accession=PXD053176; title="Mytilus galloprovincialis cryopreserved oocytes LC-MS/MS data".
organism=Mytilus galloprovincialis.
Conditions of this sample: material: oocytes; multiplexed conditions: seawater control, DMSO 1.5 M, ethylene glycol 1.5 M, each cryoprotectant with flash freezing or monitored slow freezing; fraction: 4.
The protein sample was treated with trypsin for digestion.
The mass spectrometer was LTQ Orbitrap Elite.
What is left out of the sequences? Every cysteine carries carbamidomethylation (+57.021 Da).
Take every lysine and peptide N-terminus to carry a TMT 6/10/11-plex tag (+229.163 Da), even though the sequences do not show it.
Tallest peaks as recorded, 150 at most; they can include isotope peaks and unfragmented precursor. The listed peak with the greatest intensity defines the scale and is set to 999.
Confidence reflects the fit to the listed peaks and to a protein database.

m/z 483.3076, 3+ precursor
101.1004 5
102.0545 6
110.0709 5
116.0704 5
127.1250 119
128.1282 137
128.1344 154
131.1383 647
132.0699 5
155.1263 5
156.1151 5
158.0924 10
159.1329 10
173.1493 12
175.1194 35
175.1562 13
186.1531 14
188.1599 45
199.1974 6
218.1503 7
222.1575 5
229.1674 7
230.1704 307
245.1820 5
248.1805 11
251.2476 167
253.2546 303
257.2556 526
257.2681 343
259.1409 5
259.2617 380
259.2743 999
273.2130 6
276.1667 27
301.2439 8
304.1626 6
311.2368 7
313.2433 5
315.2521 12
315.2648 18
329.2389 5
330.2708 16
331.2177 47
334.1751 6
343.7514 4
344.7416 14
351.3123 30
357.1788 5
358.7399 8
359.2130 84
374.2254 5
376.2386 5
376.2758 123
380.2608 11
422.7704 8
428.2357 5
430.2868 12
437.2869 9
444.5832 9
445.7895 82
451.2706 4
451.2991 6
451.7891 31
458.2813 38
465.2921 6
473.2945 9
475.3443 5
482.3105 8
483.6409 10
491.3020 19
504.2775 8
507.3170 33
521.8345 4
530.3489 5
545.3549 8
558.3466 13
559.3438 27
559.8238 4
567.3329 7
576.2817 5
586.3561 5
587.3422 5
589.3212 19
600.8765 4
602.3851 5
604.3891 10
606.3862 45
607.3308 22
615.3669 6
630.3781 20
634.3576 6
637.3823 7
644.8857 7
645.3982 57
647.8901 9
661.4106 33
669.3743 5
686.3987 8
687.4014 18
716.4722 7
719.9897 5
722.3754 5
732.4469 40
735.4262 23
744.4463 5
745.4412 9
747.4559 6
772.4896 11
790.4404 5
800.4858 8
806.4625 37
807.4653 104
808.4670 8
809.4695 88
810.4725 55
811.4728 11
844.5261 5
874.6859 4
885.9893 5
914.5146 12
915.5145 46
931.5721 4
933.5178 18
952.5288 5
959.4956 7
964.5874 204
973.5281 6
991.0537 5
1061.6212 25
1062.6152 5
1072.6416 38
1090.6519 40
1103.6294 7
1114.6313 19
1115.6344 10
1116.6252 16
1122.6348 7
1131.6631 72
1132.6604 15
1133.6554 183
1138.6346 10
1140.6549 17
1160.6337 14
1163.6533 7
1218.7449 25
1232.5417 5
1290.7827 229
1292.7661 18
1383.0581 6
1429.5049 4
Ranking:
1. EKAGLDK (confidence 90%)
Error: -0.3 ppm | Matched intensity: 26% | Cleavages seen: 6 of 6 | Stretches of unproven order: none
Peak assignments:
reporter: 131.14
cleaved tag: 230.17
reporter: 128.13
reporter: 128.13
y1: 376.28
reporter: 127.13
b1: 359.21
a1: 331.22
y5: 732.45
b6: 1072.64
y4: 661.41
y2: 491.30
y3: 604.39
y2-H2O: 473.29
b4(2+): 422.77
b2(2+): 358.74
y6(2+): 545.35
b2: 716.47
Imm-E: 102.05
b4: 844.53